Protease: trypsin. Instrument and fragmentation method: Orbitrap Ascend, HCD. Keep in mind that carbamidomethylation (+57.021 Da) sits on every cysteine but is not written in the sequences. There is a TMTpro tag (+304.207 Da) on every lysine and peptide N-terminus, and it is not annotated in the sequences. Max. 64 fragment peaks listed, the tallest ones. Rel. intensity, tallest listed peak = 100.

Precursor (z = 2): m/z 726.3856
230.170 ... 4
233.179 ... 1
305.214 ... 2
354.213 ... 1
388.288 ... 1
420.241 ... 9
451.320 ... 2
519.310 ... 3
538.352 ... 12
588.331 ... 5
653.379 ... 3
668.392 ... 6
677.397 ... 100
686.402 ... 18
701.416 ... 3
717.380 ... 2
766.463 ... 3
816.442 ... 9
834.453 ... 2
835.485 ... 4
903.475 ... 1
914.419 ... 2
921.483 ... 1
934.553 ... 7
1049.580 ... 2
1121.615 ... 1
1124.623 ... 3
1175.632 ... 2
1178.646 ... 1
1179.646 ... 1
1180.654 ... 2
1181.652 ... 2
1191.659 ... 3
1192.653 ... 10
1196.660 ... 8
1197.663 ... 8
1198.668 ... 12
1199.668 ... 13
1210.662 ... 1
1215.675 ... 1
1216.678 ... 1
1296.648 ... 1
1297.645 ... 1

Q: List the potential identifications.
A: DVS[Phospho]LDSK (99%)

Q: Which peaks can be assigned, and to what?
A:
677.40 parent-H3PO4++
538.35 y2+
816.44 b5-H3PO4+
420.24 b1+
934.55 y6-H3PO4+
588.33 b3-H3PO4+
835.49 y5-H3PO4+
766.46 y4+
519.31 b2+
653.38 y3+
701.42 b4-H3PO4+
451.32 y1+
305.21 cleaved tag
914.42 b5+
717.38 parent-H2O++
903.48 b6-H3PO4+

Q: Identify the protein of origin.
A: Zinc finger and SCAN domain-containing protein 31 (ZSCAN31, Q96LW9), residues 209 to 215.